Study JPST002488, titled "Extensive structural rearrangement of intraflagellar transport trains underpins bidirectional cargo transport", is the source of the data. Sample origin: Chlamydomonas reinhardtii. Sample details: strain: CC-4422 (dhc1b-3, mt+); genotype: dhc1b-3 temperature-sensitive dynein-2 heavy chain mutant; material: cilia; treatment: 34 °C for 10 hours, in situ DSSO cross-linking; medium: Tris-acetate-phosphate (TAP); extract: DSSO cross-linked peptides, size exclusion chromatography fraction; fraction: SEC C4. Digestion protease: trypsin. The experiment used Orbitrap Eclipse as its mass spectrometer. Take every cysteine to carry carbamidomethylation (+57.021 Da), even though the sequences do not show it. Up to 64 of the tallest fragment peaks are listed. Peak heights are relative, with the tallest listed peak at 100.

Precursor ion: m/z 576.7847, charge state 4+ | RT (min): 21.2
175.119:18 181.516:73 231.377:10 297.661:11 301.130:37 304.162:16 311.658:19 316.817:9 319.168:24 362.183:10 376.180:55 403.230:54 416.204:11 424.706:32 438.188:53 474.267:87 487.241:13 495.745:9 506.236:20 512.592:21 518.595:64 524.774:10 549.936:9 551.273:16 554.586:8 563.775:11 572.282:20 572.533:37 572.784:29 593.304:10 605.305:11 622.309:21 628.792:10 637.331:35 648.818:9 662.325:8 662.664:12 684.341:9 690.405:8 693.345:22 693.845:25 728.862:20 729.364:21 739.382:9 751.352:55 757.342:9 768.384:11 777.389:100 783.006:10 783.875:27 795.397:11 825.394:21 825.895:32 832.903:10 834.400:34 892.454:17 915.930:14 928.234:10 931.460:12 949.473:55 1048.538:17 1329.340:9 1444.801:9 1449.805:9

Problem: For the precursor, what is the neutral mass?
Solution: The neutral mass is 2303.110 Da, from (m/z − 1.00728) × 4.

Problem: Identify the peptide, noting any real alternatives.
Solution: YHHLAEPAAEHVGPGTYAVER 99%

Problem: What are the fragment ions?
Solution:
y15++: 777.389
y4: 474.267
y15+++: 518.595
y9: 949.473
b6++: 376.180
b6: 751.352
y3: 403.230
b3: 438.188
b2: 301.130
prec-NH3++++: 572.533
y5: 637.331
b16++: 834.400
b7++: 424.706
b16-H2O++ isotope: 825.895
prec-NH3++++ isotope: 572.784
b15++: 783.875
y13++ isotope: 693.845
y5++: 319.168
y13++: 693.345
y14++ isotope: 729.364
b5: 622.309
b16-H2O++: 825.394
y14++: 728.862
internal PAAEH: 506.236
prec-H2O++++: 572.282
b5++: 311.658
y1: 175.119
y8: 892.454
y10: 1048.538
y2: 304.162
b4: 551.273
b17++: 915.930
y9-H2O: 931.460
internal PAAEHV: 605.305
y7: 795.397
y15-H2O++: 768.384
y16-H2O++: 832.903
y11++: 593.304
y10++: 524.774
b11++: 628.792
y13-H2O++: 684.341
y12-H2O++: 648.818
b9++: 495.745